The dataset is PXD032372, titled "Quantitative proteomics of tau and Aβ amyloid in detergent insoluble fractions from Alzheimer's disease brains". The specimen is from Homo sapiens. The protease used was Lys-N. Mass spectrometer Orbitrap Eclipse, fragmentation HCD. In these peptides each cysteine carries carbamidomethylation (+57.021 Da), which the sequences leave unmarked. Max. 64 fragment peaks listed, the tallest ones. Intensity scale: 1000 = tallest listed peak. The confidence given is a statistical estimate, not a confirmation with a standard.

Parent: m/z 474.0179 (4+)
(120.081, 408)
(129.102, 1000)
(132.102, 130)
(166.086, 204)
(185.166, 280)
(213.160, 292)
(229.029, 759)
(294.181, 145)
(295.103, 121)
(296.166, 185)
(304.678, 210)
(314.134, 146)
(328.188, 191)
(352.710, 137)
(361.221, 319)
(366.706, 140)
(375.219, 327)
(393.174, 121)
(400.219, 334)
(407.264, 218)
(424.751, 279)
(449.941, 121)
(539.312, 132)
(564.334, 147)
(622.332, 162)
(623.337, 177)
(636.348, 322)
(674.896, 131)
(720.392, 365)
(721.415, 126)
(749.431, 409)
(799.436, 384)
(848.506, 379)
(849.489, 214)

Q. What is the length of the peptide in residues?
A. 16 residues long.

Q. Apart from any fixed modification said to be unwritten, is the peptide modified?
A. Nope.

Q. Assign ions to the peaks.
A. 166.086 = y1 +F, 294.181 = y2 +K, 407.264 = y3 +L, 623.337 = y5 +TD, 720.392 = y6 +P, 636.348 = b5, 749.431 = b6 +L, 375.219 = b6²⁺, 848.506 = b7 +V, 424.751 = b7²⁺, 799.436 = y7-H2O, 400.219 = y7-H2O²⁺, 366.706 = b6-NH3²⁺, 185.166 = internal-LV-CO, 213.160 = internal-LV, 314.134 = internal-PTD, 328.188 = internal-VLD, 120.081 = Imm-F

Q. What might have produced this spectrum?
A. KHEQILVLDPPTDLKF, 0.99

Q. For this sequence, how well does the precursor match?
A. Theoretical m/z 474.0175; mass error +0.9 ppm.

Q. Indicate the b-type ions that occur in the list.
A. b5, b6 and b7.

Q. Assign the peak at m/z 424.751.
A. The peak at m/z 424.751 is b7²⁺: the first 7 residues (KHEQILV), charge 2+.